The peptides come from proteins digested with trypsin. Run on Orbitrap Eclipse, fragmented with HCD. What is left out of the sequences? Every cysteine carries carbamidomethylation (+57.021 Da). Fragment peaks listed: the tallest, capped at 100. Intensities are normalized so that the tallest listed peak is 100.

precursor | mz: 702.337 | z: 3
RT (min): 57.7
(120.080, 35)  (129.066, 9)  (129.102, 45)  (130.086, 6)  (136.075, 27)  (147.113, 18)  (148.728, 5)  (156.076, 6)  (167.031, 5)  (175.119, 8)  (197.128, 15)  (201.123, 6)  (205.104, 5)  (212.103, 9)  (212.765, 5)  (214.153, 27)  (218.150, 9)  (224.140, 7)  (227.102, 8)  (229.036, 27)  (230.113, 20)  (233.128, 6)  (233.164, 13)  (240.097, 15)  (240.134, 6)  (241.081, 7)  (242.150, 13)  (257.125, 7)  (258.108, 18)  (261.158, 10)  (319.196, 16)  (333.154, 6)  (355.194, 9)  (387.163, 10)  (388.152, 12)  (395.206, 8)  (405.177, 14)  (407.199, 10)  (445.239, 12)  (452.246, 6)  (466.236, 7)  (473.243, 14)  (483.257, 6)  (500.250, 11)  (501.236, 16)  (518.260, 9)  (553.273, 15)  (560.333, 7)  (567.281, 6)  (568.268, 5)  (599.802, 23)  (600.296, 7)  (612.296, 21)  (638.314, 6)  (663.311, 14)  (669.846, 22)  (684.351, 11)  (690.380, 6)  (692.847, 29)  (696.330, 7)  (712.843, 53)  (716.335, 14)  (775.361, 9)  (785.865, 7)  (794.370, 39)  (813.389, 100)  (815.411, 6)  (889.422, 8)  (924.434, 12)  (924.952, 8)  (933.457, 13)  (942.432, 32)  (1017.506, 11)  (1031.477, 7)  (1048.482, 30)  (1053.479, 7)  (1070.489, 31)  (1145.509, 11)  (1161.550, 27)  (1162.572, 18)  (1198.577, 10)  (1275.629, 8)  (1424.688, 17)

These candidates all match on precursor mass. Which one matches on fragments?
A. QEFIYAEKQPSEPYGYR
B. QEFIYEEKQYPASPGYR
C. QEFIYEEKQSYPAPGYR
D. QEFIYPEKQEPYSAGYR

Chosen: D (QEFIYPEKQEPYSAGYR). Matched b and y ion counts: 9 for A, 9 for B, 9 for C and 17 for D.

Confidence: 0.99
Fragment assignments: [(813.389, "y7"), (712.843, "y12(2+)"), (794.370, "y13(2+)"), (120.080, "imm F"), (942.432, "y8"), (1070.489, "y9"), (136.075, "imm Y"), (599.802, "y10(2+)"), (612.296, "int. PEKQE"), (230.113, "a2"), (258.108, "b2"), (1424.688, "y12"), (501.236, "b4-NH3"), (553.273, "y5"), (240.097, "b2-H2O"), (716.335, "y6"), (663.311, "b5-H2O"), (405.177, "b3"), (233.164, "int. FI-CO"), (388.152, "b3-NH3"), (500.250, "b4-H2O"), (1017.506, "b8-H2O"), (261.158, "int. FI"), (387.163, "b3-H2O"), (1198.577, "y10"), (407.199, "y7(2+)"), (518.260, "b4"), (355.194, "int. PEK"), (129.066, "int. AG"), (175.119, "y1"), (395.206, "y3"), (227.102, "int. PE"), (241.081, "b2-NH3"), (785.865, "y13-NH3(2+)"), (466.236, "y4"), (696.330, "precursor-H2O(3+)"), (483.257, "int. PEKQ")]